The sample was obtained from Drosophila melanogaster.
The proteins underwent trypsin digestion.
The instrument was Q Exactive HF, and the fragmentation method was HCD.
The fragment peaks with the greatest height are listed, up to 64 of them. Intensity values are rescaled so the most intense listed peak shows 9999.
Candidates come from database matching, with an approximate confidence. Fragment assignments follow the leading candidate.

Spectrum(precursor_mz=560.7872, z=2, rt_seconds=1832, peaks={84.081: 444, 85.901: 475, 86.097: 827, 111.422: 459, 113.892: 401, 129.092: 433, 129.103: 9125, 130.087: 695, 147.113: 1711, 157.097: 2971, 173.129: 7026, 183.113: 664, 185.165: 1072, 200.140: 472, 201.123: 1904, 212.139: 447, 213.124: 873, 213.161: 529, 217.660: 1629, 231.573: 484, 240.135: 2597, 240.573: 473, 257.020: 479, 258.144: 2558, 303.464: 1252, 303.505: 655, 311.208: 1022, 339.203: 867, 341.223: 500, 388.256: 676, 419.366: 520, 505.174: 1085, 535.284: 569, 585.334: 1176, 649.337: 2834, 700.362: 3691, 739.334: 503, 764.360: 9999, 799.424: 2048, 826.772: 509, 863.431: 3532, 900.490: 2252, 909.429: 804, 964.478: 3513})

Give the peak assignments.
147.113  y1
388.256  y3
649.337  y5
764.360  y6
863.431  y7
964.478  y8
157.097  b2
258.144  b3
130.087  y1-NH3
585.334  y5-CH4SO
700.362  y6-CH4SO
240.135  b3-H2O
339.203  b4-H2O
129.103  a2
173.129  int. VT-CO
183.113  int. VT-H2O
201.123  int. VT
505.174  int. DNM(+15.99)Q
84.081  Imm-K-NH3
86.097  Imm-L/I

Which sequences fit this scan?
GVTVDNM(+15.99)QIK 99%